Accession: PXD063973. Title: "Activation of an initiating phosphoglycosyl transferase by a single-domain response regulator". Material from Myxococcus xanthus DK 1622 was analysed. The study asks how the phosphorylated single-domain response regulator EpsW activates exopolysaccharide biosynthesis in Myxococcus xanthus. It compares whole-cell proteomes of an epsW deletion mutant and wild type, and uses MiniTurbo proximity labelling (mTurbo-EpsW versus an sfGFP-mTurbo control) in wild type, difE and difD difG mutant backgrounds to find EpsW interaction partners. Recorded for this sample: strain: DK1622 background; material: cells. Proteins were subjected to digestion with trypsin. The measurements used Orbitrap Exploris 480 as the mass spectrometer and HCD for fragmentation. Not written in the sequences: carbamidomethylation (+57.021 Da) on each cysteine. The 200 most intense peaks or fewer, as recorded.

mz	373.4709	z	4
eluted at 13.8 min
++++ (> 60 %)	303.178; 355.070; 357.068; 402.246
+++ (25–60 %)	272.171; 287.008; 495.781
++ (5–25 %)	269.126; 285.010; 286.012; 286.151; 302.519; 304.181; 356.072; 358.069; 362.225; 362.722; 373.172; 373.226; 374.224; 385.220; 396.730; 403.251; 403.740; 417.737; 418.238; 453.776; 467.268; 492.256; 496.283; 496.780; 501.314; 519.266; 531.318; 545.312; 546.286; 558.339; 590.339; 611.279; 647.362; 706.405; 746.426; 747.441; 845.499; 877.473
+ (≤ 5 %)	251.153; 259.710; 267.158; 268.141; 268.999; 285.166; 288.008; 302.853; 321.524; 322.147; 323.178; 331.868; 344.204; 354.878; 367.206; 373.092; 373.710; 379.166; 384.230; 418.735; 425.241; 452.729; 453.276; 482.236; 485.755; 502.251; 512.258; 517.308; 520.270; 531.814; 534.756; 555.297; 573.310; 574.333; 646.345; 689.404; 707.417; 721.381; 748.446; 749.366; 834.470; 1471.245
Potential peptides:
1) IMVKPHQVGVVQR	99%
Bonds covered: 8 of 12
From protein: RNA polymerase-associated protein RapA (MXAN_0737, Q1DEC0)
Residues: 160-172
Species: Myxococcus xanthus
Measured neutral mass: 1489.854 Da
Order not shown by the fragments: M2-V3, K4-H6, Q12-R13
Peak assignments: 285.166 y2-H2O, 286.151 y2-NH3, 303.178 y2, 304.181 y2 M+1, 344.204 b3, 385.220 y3-NH3, 402.246 y3, 403.251 y3 M+1, 417.737 b7++, 418.238 b7++ M+1, 418.735 b7++ M+2, 467.268 b8++, 495.781 b9++, 496.283 b9++ M+1, 496.780 b9++ M+2, 501.314 y4, 519.266 internal-PHQVG, 545.312 b10++, 558.339 y5, 574.333 y10++, 689.404 y12++, 706.405 b6, 834.470 b7